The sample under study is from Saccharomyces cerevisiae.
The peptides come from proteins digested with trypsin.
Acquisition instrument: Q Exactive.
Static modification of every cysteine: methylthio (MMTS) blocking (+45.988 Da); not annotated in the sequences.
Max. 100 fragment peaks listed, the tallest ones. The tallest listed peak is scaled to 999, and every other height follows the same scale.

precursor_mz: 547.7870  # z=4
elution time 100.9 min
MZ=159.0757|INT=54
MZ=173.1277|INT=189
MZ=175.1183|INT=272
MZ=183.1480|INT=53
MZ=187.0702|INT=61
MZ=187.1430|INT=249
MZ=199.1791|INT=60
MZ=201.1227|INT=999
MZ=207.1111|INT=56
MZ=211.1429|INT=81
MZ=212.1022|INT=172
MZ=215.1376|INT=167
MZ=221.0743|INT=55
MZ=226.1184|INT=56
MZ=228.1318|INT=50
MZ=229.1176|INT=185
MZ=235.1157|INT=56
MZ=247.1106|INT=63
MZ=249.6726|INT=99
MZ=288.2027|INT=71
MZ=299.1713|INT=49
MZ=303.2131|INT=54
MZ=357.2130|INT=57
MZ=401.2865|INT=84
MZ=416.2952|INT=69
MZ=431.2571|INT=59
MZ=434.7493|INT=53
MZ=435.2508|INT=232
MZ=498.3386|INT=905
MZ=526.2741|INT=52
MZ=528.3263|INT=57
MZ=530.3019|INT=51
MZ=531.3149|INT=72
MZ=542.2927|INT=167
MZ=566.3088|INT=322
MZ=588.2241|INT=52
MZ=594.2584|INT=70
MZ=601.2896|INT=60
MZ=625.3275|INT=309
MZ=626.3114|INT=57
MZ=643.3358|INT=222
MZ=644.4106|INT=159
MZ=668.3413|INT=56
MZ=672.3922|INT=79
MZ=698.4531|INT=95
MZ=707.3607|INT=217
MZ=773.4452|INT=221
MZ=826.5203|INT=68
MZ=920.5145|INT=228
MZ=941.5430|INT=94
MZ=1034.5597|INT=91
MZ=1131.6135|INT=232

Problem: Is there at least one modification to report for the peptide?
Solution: No, there is none to report.

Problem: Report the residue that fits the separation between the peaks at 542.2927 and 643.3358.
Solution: Gap 101.0431: threonine (T), residue mass 101.0477.

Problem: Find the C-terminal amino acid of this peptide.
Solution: Arginine, R.

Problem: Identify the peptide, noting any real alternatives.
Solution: KDLGQTVEGEPNFEIDIKR
Estimated confidence: firm

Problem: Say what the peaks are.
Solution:
y1 175.1183
b2-H2O 226.1184
int LGQ 299.1713
y2 303.2131
b3 357.2130
y3 416.2952
y4 531.3149
b5 542.2927
y9^2 566.3088
b6-H2O 625.3275
b6-NH3 626.3114
b6 643.3358
y5 644.4106
y6 773.4452
y7 920.5145
y8 1034.5597
y9 1131.6135

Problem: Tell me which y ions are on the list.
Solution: y1, y2, y3, y4, y5, y6, y7, y8 and y9.

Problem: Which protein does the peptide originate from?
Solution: T-complex protein 1 subunit gamma (CCT3, P39077), residues 184 to 202.